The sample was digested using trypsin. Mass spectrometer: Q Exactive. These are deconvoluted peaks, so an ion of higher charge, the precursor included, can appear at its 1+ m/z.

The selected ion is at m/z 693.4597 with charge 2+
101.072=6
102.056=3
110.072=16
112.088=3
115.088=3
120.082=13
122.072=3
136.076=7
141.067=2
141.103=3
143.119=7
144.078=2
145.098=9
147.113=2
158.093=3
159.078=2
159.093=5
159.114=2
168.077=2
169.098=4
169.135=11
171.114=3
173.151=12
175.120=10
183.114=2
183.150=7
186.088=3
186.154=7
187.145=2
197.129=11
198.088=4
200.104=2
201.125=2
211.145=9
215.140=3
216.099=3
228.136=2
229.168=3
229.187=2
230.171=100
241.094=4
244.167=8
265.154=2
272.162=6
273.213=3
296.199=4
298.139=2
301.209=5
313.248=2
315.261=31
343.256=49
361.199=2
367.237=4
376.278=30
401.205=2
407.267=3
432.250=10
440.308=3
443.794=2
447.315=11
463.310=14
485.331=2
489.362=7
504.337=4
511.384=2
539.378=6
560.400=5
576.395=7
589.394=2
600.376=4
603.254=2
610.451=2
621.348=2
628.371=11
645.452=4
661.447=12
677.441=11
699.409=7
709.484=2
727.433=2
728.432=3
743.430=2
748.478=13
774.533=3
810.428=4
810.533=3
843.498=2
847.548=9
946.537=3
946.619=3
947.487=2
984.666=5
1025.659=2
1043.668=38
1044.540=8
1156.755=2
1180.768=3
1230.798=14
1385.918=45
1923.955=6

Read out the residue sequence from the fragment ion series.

The neutral mass is 1384.905 Da for the 2+ precursor at m/z 693.4597.

y fragments, read from the C-terminus, starting with one water and one proton (19.018):
y1 376.278: +357.260 = K(+229.16)
y2 463.310: +87.032 = S
y3 576.395: +113.085 = L/I
y4 677.441: +101.046 = T
y5 748.478: +71.037 = A
y6 847.548: +99.070 = V
y7 946.619: +99.071 = V
y8 1043.668: +97.049 = P
Step from the final y ion to the whole peptide (MH+): 342.24 = L/I with the terminal +229.16

Here is the b series, read from the N-terminus and starting from a proton (1.007):
b1 343.256: +342.249 = L/I with the terminal +229.16
b2 440.308: +97.052 = P
b3 539.378: +99.070 = V
b5 709.484: +170.106 = a gap consistent with A + V, or G + L/I
b6 810.533: +101.049 = T
Interval from the last b ion to the full peptide (MH+ less H2O): 557.37 = residues not identified by this step

Matched to [TMT6plex]-LPVVATLSK[TMT6plex], 1384.906 Da calc. These steps cannot tell L from I.

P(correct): 99%
Fragment assignments: {"intact tag": 230.17, "int. VAT": 272.16, "int. PVV": 296.20, "a1": 315.26, "b1": 343.26, "int. PVVA": 367.24, "y1": 376.28, "b2": 440.31, "y2": 463.31, "a3": 511.38, "b3": 539.38, "y3": 576.40, "y4": 677.44, "b5": 709.48, "y5": 748.48, "b6": 810.53, "y6": 847.55, "y7": 946.62, "y8-H2O": 1025.66, "y8": 1043.67, "precursor": 1385.92}